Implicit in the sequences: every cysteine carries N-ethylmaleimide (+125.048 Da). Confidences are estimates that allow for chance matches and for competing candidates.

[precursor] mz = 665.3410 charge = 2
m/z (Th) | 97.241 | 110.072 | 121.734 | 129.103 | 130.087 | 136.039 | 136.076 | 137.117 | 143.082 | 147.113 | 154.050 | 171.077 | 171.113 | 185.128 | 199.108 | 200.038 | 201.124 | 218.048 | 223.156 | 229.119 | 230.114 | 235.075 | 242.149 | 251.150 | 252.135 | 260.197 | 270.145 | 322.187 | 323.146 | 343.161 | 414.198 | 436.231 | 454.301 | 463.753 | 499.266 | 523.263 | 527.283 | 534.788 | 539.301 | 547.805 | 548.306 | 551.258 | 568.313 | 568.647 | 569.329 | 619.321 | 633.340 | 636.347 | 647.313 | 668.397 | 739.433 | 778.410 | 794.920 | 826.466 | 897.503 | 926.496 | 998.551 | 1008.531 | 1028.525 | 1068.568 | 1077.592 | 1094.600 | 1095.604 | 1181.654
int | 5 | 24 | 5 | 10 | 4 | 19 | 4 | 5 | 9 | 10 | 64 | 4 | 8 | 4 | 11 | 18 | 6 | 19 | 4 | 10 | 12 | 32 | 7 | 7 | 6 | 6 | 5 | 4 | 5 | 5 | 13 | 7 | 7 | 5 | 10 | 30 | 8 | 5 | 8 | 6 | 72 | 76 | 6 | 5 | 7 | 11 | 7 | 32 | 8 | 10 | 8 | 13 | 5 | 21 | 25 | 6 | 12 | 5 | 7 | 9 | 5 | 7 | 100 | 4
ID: SM[Oxidation]PTASAVDLVGR[Label:13C(6)15N(4)]
Match confidence: 99%
Other contenders: none close
Monoisotopic mass: 1328.6634 Da; Precursor error: +3.1 ppm; Bonds covered: 10 of 12; From protein: Phosphoglucomutase 1 (Pgm1, Q9VUY9); Protein positions: 334-346; Taxon: Drosophila melanogaster; Measured neutral mass: 1328.667 Da
Annotation:
mz,ion
171.077,b(2)-CH4SO
185.128,y(1)
230.114,int ASA
235.075,b(2)
242.149,y(2)
252.135,int PTA-H2O
270.145,int PTA
454.301,y(4)
527.283,int PTASAV
539.301,y(11)-H2O++
548.306,y(11)++
569.329,y(5)
633.340,parent-CH4SO++
668.397,y(6)
739.433,y(7)
826.466,y(8)
897.503,y(9)
998.551,y(10)
1077.592,y(11)-H2O
1095.604,y(11)

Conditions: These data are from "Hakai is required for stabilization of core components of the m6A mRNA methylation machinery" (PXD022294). The sample originates from Drosophila melanogaster. The sample: strain: S2R+; material: cells; silac mix: Hakai knockdown (heavy) vs lacZ control knockdown (light), forward. Peptides were produced with trypsin as the protease. MS2 spectra: HCD, acquired on Q Exactive Plus.